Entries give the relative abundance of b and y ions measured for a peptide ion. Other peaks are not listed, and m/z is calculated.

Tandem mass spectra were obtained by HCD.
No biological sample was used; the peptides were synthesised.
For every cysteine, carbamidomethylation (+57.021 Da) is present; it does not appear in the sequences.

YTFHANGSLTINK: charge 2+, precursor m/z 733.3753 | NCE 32
(147.1128, 30) "y1+"; (261.1557, 100) "y2+"; (265.1183, 14) "b2+"; (374.2398, 23) "y3+"
(475.2875, 18) "y4+"; (527.7856, 63) "y10++"; (546.7591, 7) "b10++"; (549.2456, 22) "b4+"
(588.3715, 6) "y5+"; (601.3198, 37) "y11++"; (620.2827, 30) "b5+"; (651.8437, 19) "y12++"
(732.4250, 14) "y7+"; (734.3256, 6) "b6+"; (791.3471, 7) "b7+"; (846.4680, 31) "y8+"
(878.3792, 23) "b8+"; (917.5051, 65) "y9+"; (991.4632, 16) "b9+"; (1054.5640, 24) "y10+"
(1092.5109, 25) "b10+"; (1201.6324, 8) "y11+"; (1205.5950, 13) "b11+"; (1319.6378, 8) "b12+"

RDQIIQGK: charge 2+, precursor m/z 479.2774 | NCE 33
(147.1128, 85) "y1+"; (204.1343, 91) "y2+"; (272.1353, 18) "b2+"; (313.6847, 4) "b5++"
(332.1928, 22) "y3+"; (400.1939, 30) "b3+"; (445.2769, 10) "y4+"; (513.2780, 87) "b4+"
(626.3621, 100) "b5+"; (754.4206, 54) "b6+"; (811.4421, 21) "b7+"

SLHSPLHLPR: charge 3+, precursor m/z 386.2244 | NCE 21
(175.1190, 1) "y1+"; (201.1234, 15) "b2+"; (261.6372, 1) "b5++"; (261.6610, 23) "y4++"
(272.1717, 24) "y2+"; (338.1823, 13) "b3+"; (366.7294, 7) "y6++"; (385.2558, 38) "y3+"
(386.7086, 38) "b7++"; (410.2454, 55) "y7++"; (425.2143, 3) "b4+"; (443.2507, 11) "b8++"
(478.7749, 100) "y8++"; (522.3147, 21) "y4+"; (635.3511, 14) "b6+"; (732.4515, 20) "y6+"
(819.4835, 3) "y7+"

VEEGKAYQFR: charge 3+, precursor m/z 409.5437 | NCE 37
(175.1190, 32) "y1+"; (229.1183, 6) "b2+"; (322.1874, 18) "y2+"; (406.7243, 4) "y6++"
(435.2350, 4) "y7++"; (450.2459, 25) "y3+"; (613.3093, 60) "y4+"; (614.3144, 19) "b6+"
(684.3464, 100) "y5+"; (812.4413, 6) "y6+"; (869.4628, 16) "y7+"

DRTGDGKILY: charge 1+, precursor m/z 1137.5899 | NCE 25
(272.1353, 1) "b2+"; (430.2045, 2) "b4+"; (545.2314, 100) "b5+"; (602.2529, 2) "b6+"
(730.3478, 3) "b7+"; (843.4319, 2) "b8+"; (866.4618, 2) "y8+"; (956.5160, 16) "b9+"
(1022.5629, 75) "y9+"

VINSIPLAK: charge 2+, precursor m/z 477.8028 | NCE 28
(147.1128, 2) "y1+"; (213.1598, 30) "b2+"; (218.1499, 5) "y2+"; (327.2027, 4) "b3+"
(331.2340, 1) "y3+"; (414.2347, 2) "b4+"; (428.2867, 72) "y4+"; (541.3708, 6) "y5+"
(628.4028, 19) "y6+"; (742.4457, 100) "y7+"; (855.5298, 9) "y8+"

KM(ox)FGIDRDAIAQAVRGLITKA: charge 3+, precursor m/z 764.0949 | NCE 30
(218.1499, 67) "y2+"; (319.1976, 50) "y3+"; (582.2975, 33) "b10++"; (791.9730, 33) "y15++"
(930.0015, 17) "b17++"; (934.5392, 17) "y18++"; (986.5435, 83) "b18++"; (1008.0734, 67) "y19++"
(1037.0673, 100) "b19++"; (1081.5912, 33) "y20++"

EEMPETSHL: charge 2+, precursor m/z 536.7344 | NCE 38
(132.1019, 6) "y1+"; (259.0925, 78) "b2+"; (269.1608, 78) "y2+"; (342.1716, 63) "y6++"
(356.1928, 27) "y3+"; (457.2405, 43) "y4+"; (586.2831, 32) "y5+"; (683.3359, 100) "y6+"
(814.3763, 14) "y7+"